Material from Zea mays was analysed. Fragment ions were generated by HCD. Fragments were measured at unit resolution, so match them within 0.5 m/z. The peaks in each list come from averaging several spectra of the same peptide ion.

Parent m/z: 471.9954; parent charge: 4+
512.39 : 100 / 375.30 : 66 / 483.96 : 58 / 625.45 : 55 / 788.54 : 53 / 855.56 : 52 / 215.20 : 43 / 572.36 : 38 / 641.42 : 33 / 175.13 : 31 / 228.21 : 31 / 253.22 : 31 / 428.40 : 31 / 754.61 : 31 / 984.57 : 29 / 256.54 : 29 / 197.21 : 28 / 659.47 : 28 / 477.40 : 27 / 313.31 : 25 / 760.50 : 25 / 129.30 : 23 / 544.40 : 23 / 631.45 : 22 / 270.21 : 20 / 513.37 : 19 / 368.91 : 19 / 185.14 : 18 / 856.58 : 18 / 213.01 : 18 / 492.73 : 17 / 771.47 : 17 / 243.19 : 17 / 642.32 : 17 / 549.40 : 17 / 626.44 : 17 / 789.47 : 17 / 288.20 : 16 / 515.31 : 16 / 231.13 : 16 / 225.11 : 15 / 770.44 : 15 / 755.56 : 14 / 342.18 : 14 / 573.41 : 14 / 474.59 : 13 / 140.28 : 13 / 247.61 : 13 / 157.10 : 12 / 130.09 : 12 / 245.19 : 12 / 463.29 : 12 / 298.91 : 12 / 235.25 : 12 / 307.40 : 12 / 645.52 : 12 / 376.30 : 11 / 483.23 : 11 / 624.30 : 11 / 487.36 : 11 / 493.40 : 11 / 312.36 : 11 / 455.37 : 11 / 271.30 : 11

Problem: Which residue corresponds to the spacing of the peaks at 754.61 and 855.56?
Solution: Delta = 100.95; match: threonine (T) (residue mass 101.05).

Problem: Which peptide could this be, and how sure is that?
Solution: {"LRMNGSEIETEIHSLR": 0.99}

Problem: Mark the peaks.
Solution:
- y1, 175.13
- y2, 288.20
- y3, 375.30
- y4, 512.39
- y5, 625.45
- y5++, 313.31
- y6, 754.61
- y7, 855.56
- y7++, 428.40
- y8, 984.57
- y8++, 492.73
- y9++, 549.40
- b4, 515.31
- b5, 572.36
- b6, 659.47
- b7, 788.54
- b2-NH3, 253.22
- b6-H2O, 641.42
- b7-H2O, 770.44
- a4, 487.36
- a5, 544.40
- b2 or y2-H2O, 270.21
- y3 iso1, 376.30
- y4 iso1, 513.37
- b5 iso1, 573.41
- y5 iso1, 626.44
- y6 iso1, 755.56
- b7 iso1, 789.47
- y7 iso1, 856.58

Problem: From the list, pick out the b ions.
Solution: b4, b5, b6 and b7.

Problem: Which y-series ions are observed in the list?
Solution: y1, y2, y3, y4, y5, y6, y7, y8 and y9.

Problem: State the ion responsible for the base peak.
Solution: That's y4 at m/z 512.39, in other words the last 4 residues (HSLR), charge 1+.

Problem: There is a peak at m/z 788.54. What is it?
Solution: The signal at m/z 788.54 corresponds to b7, namely the first 7 residues (LRMNGSE), charge 1+.